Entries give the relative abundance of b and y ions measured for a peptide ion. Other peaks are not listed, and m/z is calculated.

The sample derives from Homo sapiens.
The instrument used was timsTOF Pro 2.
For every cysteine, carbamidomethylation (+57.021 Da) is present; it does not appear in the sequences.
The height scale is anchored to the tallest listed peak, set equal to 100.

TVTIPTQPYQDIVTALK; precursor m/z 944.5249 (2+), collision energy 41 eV
201.1234   91 [b2]
302.1711   75 [b3]
415.2551   100 [b4]
531.3501   64 [y5]
613.3555   80 [b6]
741.4141   76 [b7]
759.4611   30 [y7]
887.5197   41 [y8]
1001.5302   66 [b9]
1147.6357   71 [y10]
1275.6943   38 [y11]
1376.7421   38 [y12]
1473.7948   30 [y13]

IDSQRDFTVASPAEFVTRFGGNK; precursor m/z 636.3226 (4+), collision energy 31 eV
229.1183   43 [b2]
261.1557   69 [y2]
522.2671   43 [y5]
577.8013   44 [y10^2]
600.3100   13 [b5]
613.3198   55 [y11^2]
661.8462   57 [y12^2]
678.3682   45 [y6]
705.3622   100 [y13^2]
715.3369   30 [b6]
740.8808   68 [y14^2]
759.3652   38 [b14^2]
779.4159   24 [y7]
790.4150   47 [y15^2]
840.9388   27 [y16^2]
862.4053   20 [b7]
878.4843   47 [y8]
914.4730   38 [y17^2]
963.4531   47 [b8]
971.9865   62 [y18^2]
1025.5527   30 [y9]
1133.5586   34 [b10]
1154.5953   25 [y10]
1220.5906   21 [b11]
1322.6852   33 [y12]
1480.7543   35 [y14]
1579.8228   41 [y15]

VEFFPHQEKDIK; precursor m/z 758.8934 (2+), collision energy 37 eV
260.1969   100 [y2]
376.1867   44 [b3]
523.2551   57 [b4]
620.3079   51 [b5]
757.3668   59 [b6]
760.4199   63 [y6]
897.4789   34 [y7]
994.5316   60 [y8]
1014.4680   33 [b8]
1141.6000   30 [y9]
1257.5898   39 [b10]
1288.6685   36 [y10]
1370.6740   41 [b11]
1417.7111   31 [y11]

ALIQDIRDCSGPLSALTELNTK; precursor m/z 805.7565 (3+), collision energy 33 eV
248.1605   69 [y2]
298.2125   62 [b3]
362.2034   54 [y3]
409.7346   48 [y7^2]
426.2711   31 [b4]
475.2875   36 [y4]
541.2980   52 [b5]
593.8375   47 [y11^2]
604.3301   68 [y5]
615.3008   42 [b11^2]
622.3483   44 [y12^2]
654.3821   45 [b6]
663.8271   77 [b12^2]
705.3777   100 [y6]
720.3692   57 [b13^2]
745.8796   31 [y14^2]
763.8852   66 [b14^2]
799.4037   70 [b15^2]
810.4832   60 [b7]
818.4618   37 [y7]
855.9458   54 [b16^2]
881.4436   42 [y16^2]
889.4989   40 [y8]
906.4697   37 [b17^2]
937.9857   30 [y17^2]
970.9910   40 [b18^2]
976.5309   53 [y9]
995.4991   40 [y18^2]
1059.5284   75 [y19^2]
1089.6150   25 [y10]
1116.0704   46 [y20^2]
1172.5729   20 [b10]
1172.6124   13 [y21^2]
1186.6677   34 [y11]
1229.5942   14 [b11]
1243.6892   26 [y12]

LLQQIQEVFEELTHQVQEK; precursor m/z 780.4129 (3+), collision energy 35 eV
355.2340   38 [b3]
483.2926   67 [b4]
556.2908   37 [y9^2]
596.3766   44 [b5]
694.3463   62 [y11^2]
743.8804   56 [y12^2]
768.3999   54 [y6]
808.4017   54 [y13^2]
869.4476   51 [y7]
872.4310   48 [y14^2]
928.9731   81 [y15^2]
952.5462   100 [b8]
982.5316   36 [y8]
993.0024   63 [y16^2]
1032.5416   46 [b17^2]
1057.0316   51 [y17^2]
1111.5742   11 [y9]
1240.6168   24 [y10]
1387.6852   49 [y11]

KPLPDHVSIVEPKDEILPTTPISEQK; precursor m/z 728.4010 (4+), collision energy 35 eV
339.2391   27 [b3]
344.6925   31 [b6^2]
351.1951   24 [y6^2]
394.2267   25 [b7^2]
401.7189   40 [y7^2]
437.7427   17 [b8^2]
491.2460   53 [y4]
494.2847   23 [b9^2]
500.7691   78 [y9^2]
543.8190   35 [b10^2]
551.3188   17 [b5]
557.3112   20 [y10^2]
604.3301   7 [y5]
608.3402   34 [b11^2]
678.3745   22 [y12^2]
688.3777   9 [b6]
701.3828   80 [y6]
787.4461   20 [b7]
802.4305   48 [y7]
842.9489   26 [b15^2]
874.4781   6 [b8]
899.4909   55 [b16^2]
903.4782   26 [y8]
956.0330   42 [b17^2]
962.5173   22 [y17^2]
987.5622   24 [b9]
1000.5309   100 [y9]
1019.0593   45 [y18^2]
1055.0831   11 [b19^2]
1062.5753   23 [y19^2]
1086.6306   18 [b10]
1105.6069   23 [b20^2]
1112.1096   25 [y20^2]
1113.6150   15 [y10]
1215.6732   8 [b11]

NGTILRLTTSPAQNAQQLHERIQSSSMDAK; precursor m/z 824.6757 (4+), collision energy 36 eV
273.1194   77 [b3]
529.3036   88 [b10^2]
561.7822   35 [y10^2]
626.3035   100 [y11^2]
677.3779   94 [b13^2]
694.8330   46 [y12^2]
751.3750   76 [y13^2]
769.9179   7 [b15^2]
853.3720   46 [y8]
879.4336   78 [y15^2]
971.9736   48 [y17^2]
1036.0029   33 [y18^2]
1057.6000   34 [b10]
1071.5215   71 [y19^2]
1225.6899   58 [b12]

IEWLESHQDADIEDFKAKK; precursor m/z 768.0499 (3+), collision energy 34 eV
243.1339   86 [b2]
429.2133   31 [b3]
433.2425   71 [y7^2]
474.3398   68 [y4]
489.7846   92 [y8^2]
542.2973   61 [b4]
547.2980   79 [y9^2]
582.8166   93 [y10^2]
605.2804   86 [b10^2]
621.4083   71 [y5]
662.7938   91 [b11^2]
704.3594   73 [y12^2]
736.4352   43 [y6]
758.3719   28 [b6]
772.8888   51 [y13^2]
783.8572   77 [b13^2]
816.4048   86 [y14^2]
865.4778   68 [y7]
880.9261   75 [y15^2]
895.4308   49 [b7]
937.4681   95 [y16^2]
978.5618   16 [y8]
1030.5078   100 [y17^2]
1078.5184   47 [b18^2]
1093.5887   26 [y9]
1095.0291   57 [y18^2]
1209.5535   62 [b10]
1279.6528   56 [y11]
1324.5804   23 [b11]

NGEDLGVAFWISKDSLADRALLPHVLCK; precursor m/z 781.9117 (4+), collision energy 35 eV
301.1143   48 [b3]
307.1435   27 [y2]
377.2074   73 [y6^2]
416.1412   69 [b4]
420.2275   4 [y3]
529.2253   39 [b5]
603.8606   45 [y10^2]
661.3741   73 [y11^2]
685.3151   30 [b7]
696.8926   40 [y12^2]
709.3591   54 [b13^2]
753.4076   21 [y6]
753.4347   27 [y13^2]
854.4642   39 [y15^2]
866.4917   100 [y7]
866.9307   47 [b16^2]
918.5117   54 [y16^2]
962.0276   30 [y17^2]
979.5757   19 [y8]
1018.5697   49 [y18^2]
1089.5000   20 [b10]
1111.6094   48 [y19^2]
1185.1436   46 [y20^2]
1220.6621   33 [y21^2]
1270.1963   22 [y22^2]
1303.6718   18 [b24^2]
1321.7408   5 [y11]

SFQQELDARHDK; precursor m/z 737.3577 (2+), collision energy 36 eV
399.1987   51 [y3]
491.2249   92 [b4]
555.2997   49 [y4]
620.2675   16 [b5]
626.3369   67 [y5]
741.3638   100 [y6]
848.3785   36 [b7]
854.4479   58 [y7]
983.4905   52 [y8]
1075.5167   9 [b9]
1111.5491   64 [y9]
1212.5756   16 [b10]
1239.6077   45 [y10]
1327.6025   44 [b11]

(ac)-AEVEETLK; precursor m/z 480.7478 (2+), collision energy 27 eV
243.0975   34 [b2]
260.1969   22 [y2]
342.1660   28 [b3]
361.2445   26 [y3]
490.2871   32 [y4]
619.3297   100 [y5]
718.3981   43 [y6]
814.3829   17 [b7]
847.4407   20 [y7]